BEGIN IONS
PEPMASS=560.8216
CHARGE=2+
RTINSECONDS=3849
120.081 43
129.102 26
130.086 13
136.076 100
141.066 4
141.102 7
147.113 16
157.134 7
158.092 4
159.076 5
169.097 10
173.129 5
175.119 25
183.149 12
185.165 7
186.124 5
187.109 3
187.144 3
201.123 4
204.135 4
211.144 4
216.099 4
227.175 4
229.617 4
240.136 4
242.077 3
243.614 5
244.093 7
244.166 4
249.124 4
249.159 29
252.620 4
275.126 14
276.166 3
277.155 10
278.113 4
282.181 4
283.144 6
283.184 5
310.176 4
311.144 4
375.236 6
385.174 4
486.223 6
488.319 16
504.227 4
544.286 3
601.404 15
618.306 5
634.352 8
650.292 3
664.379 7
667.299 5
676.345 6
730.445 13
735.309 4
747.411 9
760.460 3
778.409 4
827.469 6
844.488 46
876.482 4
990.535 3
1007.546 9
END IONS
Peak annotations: 136.08 imm Y; 158.09 y1-NH3; 173.13 VT-CO internal; 175.12 y1; 201.12 VT internal; 216.10 NE-CO internal; 227.18 II internal; 244.09 NE internal; 249.16 a2; 276.17 y2; 277.16 b2; 278.11 YN internal; 375.24 y3; 488.32 y4; 601.40 y5; 730.45 y6; 827.47 b7-H2O; 844.49 y7; 990.54 y8-NH3; 1007.55 y8
Likeliest peptide: LYNEIIVTR (0.99)
PTMs: none; Theoretical neutral mass: 1119.6288 Da; Mass error: -0.1 ppm; Matched intensity: 50%; Bonds covered: 8 of 8; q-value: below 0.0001; Protein match: PhoH family protein (Rmet_1970, Q1LLX7); Residues: 400-408

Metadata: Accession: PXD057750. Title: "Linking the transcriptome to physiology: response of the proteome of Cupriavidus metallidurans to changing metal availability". Organism of origin: Cupriavidus metallidurans CH34. Recorded for this sample: medium: Tris-buffered mineral salt medium with sodium gluconate. Digestion was done with trypsin. MS instrument: Orbitrap Exploris 480 | fragmentation: HCD.